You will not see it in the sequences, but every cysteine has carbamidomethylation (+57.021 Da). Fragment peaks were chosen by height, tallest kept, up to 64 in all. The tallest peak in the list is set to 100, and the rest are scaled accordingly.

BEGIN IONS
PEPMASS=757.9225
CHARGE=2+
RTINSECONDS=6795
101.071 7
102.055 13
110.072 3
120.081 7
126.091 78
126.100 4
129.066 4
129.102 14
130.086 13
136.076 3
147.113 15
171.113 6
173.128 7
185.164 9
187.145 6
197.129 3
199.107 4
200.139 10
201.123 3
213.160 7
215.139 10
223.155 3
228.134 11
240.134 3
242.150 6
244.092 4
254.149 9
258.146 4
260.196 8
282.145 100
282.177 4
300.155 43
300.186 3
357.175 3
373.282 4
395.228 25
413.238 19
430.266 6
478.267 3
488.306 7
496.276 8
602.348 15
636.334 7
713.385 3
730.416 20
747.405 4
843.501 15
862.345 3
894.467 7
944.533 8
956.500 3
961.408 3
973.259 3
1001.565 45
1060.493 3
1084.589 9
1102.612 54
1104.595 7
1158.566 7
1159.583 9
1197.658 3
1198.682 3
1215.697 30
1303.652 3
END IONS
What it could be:
  (ac)-EKLTGTIQNDILK - good
  EK(ac)LTGTIQNDILK - speculative
Localization is not certain.
Modified residues: acetylation on the N-terminus
Molecular formula: C66H115N17O23
Monoisotopic mass: 1513.8352 Da
Precursor mass error: -3.1 ppm
Intensity explained: 66%
From protein: Methylmalonyl-CoA mutase, mitochondrial (MMUT, P22033)
Residues: 211-223
Organism: Homo sapiens
Precursor neutral mass: 1513.830 Da
Fragment assignments for the first candidate: [(101.071, "immonium Q"), (102.055, "immonium E"), (129.102, "y(1)-H2O"), (130.086, "y(1)-NH3"), (147.113, "y(1)"), (187.145, "LT-CO internal"), (197.129, "LT-H2O internal"), (215.139, "LT internal"), (242.150, "IQ internal"), (260.196, "y(2)"), (282.145, "b(2)-H2O"), (300.155, "b(2)"), (373.282, "y(3)"), (395.228, "b(3)-H2O"), (413.238, "b(3)"), (488.306, "y(4)"), (496.276, "b(4)-H2O"), (602.348, "y(5)"), (713.385, "y(6)-NH3"), (730.416, "y(6)"), (843.501, "y(7)"), (944.533, "y(8)"), (1001.565, "y(9)"), (1084.589, "y(10)-H2O"), (1102.612, "y(10)"), (1198.682, "y(11)-NH3"), (1215.697, "y(11)")]

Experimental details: Sample: Homo sapiens. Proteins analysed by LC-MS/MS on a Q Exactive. Sample conditions: method: Q Exactive, LC-MS/MS. The peptides result from digestion with trypsin. Which fragmentation method? HCD.